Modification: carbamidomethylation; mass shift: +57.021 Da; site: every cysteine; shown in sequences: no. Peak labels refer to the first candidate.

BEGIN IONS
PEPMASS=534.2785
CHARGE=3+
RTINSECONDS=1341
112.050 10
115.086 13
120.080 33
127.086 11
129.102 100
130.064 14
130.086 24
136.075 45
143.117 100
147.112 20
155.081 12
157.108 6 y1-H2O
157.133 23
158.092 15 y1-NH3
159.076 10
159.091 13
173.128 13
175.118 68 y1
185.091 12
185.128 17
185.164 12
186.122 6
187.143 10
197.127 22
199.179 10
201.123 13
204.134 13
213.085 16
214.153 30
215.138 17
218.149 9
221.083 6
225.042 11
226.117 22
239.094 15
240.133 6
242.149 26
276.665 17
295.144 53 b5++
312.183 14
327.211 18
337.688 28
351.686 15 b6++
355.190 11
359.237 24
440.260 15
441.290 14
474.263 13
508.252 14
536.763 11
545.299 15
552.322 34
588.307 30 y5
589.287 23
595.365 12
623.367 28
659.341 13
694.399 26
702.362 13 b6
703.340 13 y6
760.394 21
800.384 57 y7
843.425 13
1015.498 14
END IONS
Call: LHSHNLVPDVQADR (confidence 0.90)
PTMs: none
Elemental formula: C68H109N23O22
Monoisotopic mass: 1599.8118 Da
Precursor mass error: +1.2 ppm
Intensity explained: 20%
Bond coverage: 6 of 13
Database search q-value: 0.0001
Source protein: dolichyl-diphosphooligosaccharide--protein glycotransferase (PHATRDRAFT_55197, B7GE38)
Residues: 684-697
Organism: Phaeodactylum tricornutum
Observed mass: 1599.814 Da
Residues the ladder does not order: L1-N5, V10-D13

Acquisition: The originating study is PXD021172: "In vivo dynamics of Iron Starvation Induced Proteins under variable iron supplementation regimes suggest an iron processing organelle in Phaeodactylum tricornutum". The biological source of the sample is Phaeodactylum tricornutum. The sample: material: cells. The proteins were cleaved with trypsin. Instrument of acquisition: Q Exactive Plus.